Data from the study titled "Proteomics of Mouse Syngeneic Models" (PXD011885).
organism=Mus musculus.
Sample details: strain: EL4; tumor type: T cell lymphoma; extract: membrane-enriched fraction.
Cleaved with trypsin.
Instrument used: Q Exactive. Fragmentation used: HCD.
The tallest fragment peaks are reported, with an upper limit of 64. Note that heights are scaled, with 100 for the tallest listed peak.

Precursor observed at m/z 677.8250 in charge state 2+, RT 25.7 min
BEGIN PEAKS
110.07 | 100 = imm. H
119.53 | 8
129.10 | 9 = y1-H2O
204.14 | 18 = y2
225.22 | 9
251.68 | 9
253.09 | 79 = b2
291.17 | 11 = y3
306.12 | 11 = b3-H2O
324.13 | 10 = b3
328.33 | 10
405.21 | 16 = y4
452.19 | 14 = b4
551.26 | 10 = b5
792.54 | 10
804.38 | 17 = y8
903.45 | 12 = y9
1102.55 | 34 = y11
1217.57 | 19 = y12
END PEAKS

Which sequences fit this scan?
HDAQVNAVDNSGK
Estimated confidence: 99%

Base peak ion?
m/z 110.07 is imm. H: the immonium ion of histidine.